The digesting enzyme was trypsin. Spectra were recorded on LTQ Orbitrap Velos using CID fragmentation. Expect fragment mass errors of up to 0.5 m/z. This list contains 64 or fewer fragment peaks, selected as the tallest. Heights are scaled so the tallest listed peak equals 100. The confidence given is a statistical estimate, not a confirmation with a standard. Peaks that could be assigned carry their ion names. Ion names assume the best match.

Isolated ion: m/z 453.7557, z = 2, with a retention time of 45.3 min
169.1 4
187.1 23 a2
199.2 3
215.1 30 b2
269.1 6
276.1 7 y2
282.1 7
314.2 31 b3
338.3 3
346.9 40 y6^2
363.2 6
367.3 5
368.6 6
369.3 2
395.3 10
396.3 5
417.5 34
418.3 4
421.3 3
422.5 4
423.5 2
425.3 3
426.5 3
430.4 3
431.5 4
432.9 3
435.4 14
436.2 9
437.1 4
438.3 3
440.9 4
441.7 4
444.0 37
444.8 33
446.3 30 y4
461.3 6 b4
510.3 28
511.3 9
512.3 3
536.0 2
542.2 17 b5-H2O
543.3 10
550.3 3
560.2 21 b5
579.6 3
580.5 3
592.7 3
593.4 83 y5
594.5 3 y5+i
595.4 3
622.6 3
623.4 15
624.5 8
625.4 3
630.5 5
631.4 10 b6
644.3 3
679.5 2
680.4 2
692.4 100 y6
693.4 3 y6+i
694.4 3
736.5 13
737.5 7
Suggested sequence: DVVFVATR (prob. 99%)
Chemical formula: C41H67N11O12; Error: -0.2 ppm; Explained intensity: 53%; Bond coverage: 5 of 7; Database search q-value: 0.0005; Precursor neutral mass: 905.497 Da; Residues whose order the peaks leave open: D1-V2, T7-R8